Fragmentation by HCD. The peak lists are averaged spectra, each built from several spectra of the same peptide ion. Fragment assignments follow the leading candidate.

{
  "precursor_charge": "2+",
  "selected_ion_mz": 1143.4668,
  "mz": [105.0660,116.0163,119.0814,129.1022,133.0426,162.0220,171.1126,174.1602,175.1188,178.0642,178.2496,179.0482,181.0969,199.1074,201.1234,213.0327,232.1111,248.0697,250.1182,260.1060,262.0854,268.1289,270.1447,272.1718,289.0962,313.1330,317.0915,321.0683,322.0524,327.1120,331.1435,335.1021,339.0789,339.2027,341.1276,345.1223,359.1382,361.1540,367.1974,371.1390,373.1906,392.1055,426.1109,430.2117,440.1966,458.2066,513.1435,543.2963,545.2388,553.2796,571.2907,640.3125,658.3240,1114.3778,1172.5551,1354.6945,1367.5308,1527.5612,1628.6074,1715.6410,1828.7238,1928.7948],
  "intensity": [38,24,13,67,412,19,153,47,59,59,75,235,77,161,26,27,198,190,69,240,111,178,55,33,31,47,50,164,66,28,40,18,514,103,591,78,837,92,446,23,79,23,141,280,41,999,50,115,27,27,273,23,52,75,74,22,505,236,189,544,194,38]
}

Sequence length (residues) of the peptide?
19 residues long.

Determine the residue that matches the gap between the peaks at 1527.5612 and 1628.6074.
A difference of 101.0462 is observed; it matches threonine (T), residue mass 101.0477.

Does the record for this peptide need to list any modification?
Yes, it is modified: carbamidomethylation on C3, carbamidomethylation on C8, carbamidomethylation on C13, carbamidomethylation on C14, carbamidomethylation on C18 and carbamidomethylation on C19.

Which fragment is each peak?
mz,ion
179.0482,y1 +C[Carbamidomethyl]
339.0789,y2 +C[Carbamidomethyl]
426.1109,y3 +S
513.1435,y4 +S
1114.3778,y9
1367.5308,y11 +PR
1527.5612,y12 +C[Carbamidomethyl]
1628.6074,y13 +T
1715.6410,y14 +S
1828.7238,y15 +I
199.1074,b2 +PT
359.1382,b3 +C[Carbamidomethyl]
458.2066,b4 +V
571.2907,b5 +I
658.3240,b6 +S
1172.5551,b10
321.0683,y2-H2O
181.0969,b2-H2O
341.1276,b3-H2O
440.1966,b4-H2O
553.2796,b5-H2O
640.3125,b6-H2O
171.1126,a2
331.1435,a3
430.2117,a4
543.2963,a5
201.1234,internal IS
232.1111,internal C[Carbamidomethyl]V-CO
248.0697,internal SC[Carbamidomethyl]
260.1060,internal C[Carbamidomethyl]V
262.0854,internal TC[Carbamidomethyl]
317.0915,internal SSC[Carbamidomethyl]-H2O
335.1021,internal SSC[Carbamidomethyl]
361.1540,internal TC[Carbamidomethyl]V
373.1906,internal C[Carbamidomethyl]VI
392.1055,internal C[Carbamidomethyl]C[Carbamidomethyl]A
133.0426,imm. C(cam)

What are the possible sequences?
{"PTC[Carbamidomethyl]VISTC[Carbamidomethyl]PRPLC[Carbamidomethyl]C[Carbamidomethyl]ASSC[Carbamidomethyl]C[Carbamidomethyl]": "secure"}

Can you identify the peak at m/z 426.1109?
m/z 426.1109 corresponds to y3, i.e. the last 3 residues (SCC), charge 1+.

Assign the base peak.
For m/z 458.2066, the assignment is b4: the first 4 residues (PTCV), charge 1+.

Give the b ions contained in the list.
b2, b3, b4, b5, b6 and b10.

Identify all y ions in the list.
y1, y2, y3, y4, y9, y11, y12, y13, y14 and y15.